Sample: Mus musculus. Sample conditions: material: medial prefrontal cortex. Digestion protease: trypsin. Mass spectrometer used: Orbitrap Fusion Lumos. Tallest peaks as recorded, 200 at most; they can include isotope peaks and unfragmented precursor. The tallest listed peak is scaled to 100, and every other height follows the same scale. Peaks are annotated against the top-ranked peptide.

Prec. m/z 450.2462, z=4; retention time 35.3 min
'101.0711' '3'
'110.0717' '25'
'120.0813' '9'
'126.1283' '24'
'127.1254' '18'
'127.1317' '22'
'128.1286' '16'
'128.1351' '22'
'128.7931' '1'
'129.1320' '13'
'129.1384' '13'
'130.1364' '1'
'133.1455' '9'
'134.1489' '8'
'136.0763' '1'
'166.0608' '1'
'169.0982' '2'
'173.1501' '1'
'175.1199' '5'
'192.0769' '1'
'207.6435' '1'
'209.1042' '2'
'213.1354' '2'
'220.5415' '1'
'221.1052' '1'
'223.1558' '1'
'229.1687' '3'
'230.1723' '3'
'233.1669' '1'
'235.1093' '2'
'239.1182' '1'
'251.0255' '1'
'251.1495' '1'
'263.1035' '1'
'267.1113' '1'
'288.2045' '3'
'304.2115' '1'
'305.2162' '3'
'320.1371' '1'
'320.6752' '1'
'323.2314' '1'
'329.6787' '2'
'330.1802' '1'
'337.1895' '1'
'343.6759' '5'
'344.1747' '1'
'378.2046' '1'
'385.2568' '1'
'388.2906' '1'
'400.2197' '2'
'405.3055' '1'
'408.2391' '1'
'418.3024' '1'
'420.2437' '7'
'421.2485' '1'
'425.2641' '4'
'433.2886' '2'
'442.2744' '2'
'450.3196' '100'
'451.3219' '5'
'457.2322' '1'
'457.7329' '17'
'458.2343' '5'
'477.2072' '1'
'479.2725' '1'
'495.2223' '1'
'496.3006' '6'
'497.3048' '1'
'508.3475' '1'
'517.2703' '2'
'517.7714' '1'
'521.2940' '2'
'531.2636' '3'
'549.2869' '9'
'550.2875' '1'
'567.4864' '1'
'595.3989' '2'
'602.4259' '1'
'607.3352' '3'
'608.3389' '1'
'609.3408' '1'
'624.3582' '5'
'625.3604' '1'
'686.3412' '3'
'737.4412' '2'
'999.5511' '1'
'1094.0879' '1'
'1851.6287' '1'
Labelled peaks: 110.0717 [Imm-H], 126.1283 [tag reporter], 128.1351 [tag reporter], 127.1317 [tag reporter], 127.1254 [tag reporter], 457.7329 [b5++], 128.1286 [tag reporter], 129.1384 [tag reporter], 129.1320 [tag reporter], 133.1455 [tag reporter], 549.2869 [b2], 120.0813 [Imm-F], 134.1489 [tag reporter], 420.2437 [b1], 496.3006 [y4], 175.1199 [y1], 343.6759 [b3++], 624.3582 [y5], 458.2343 [b5++ isotope], 425.2641 [y3], 288.2045 [y2], 607.3352 [y5-NH3], 305.2162 [tag ion], 101.0711 [Imm-Q], 686.3412 [b3], 531.2636 [b6++], 235.1093 [internal-DF-CO], 209.1042 [internal-AH], 213.1354 [y3++], 400.2197 [b4++], 521.2940 [a2], 737.4412 [y6], 267.1113 [internal-EH], 625.3604 [y5 isotope], 223.1558 [internal-HL-CO], 550.2875 [b2 isotope], 263.1035 [internal-DF], 408.2391 [y3-NH3], 251.1495 [internal-HL], 497.3048 [y4 isotope], 608.3389 [y5-NH3 isotope], 495.2223 [internal-EHLD], 479.2725 [y4-NH3], 130.1364 [tag reporter], 344.1747 [b3++ isotope], 999.5511 [y8], 421.2485 [b1 isotope], 609.3408 [y5-NH3 2nd isotope]
Plausible peptides:
1. (+304.21)-DEHLDFIQAHLR (0.99)
Modifications: a TMTpro tag on the N-terminus
Chemical formula: C74[13C]7H125N21[15N]2O23
Monoisotopic mass: 1796.9494 Da
Error: +3.5 ppm
Bond coverage: 11 of 11
From protein: Cytoplasmic dynein 1 light intermediate chain 2 (Dync1li2, Q6PDL0)
Species: Mus musculus
Residues the ladder does not order: none